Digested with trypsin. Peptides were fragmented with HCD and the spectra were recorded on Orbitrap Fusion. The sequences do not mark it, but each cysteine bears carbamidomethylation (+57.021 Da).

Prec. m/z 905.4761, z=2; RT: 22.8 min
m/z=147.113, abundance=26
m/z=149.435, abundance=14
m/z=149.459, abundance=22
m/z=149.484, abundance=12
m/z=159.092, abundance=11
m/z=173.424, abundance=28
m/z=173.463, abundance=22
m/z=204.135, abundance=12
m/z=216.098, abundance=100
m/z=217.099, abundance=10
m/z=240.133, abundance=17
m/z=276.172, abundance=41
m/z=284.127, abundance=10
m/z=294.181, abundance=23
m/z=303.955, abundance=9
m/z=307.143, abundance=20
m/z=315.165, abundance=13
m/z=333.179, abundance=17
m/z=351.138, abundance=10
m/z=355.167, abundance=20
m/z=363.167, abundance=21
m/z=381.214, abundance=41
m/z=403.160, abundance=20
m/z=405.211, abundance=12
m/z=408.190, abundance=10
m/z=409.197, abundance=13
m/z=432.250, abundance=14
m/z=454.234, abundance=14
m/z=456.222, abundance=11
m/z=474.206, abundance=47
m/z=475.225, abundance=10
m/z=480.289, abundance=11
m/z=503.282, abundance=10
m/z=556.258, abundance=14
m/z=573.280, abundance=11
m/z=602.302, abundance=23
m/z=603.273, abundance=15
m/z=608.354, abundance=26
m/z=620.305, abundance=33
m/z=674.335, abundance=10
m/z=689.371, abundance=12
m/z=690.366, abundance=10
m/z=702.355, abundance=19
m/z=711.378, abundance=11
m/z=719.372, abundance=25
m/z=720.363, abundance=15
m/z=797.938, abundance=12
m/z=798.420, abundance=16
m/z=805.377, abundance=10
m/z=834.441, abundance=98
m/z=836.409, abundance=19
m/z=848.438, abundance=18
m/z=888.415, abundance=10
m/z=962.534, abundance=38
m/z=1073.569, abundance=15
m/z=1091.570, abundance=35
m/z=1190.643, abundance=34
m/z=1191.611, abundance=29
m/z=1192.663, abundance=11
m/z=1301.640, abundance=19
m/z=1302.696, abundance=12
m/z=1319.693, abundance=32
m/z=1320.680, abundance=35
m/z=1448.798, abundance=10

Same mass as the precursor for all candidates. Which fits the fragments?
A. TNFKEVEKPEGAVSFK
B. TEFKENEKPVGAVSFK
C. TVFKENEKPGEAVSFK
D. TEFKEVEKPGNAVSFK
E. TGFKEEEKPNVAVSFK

A. How many b and y ions does each candidate match? 15 for A, 4 for B, 9 for C, 4 for D and 4 for E.

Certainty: near certain
Marked peaks: 216.098 (b2); 834.441 (y8); 381.214 (y3); 276.172 (y2-H2O); 962.534 (y9); 1091.570 (y10); 1190.643 (y11); 620.305 (b5); 1319.693 (y12); 147.113 (y1); 719.372 (b6); 294.181 (y2); 602.302 (b5-H2O); 363.167 (b3); 702.355 (b6-NH3); 1073.569 (b9); 603.273 (b5-NH3); 720.363 (y7-NH3); 454.234 (int. PEGAV); 315.165 (int. GAVS); 797.938 (y14++); 405.211 (int. FKE); 480.289 (y4)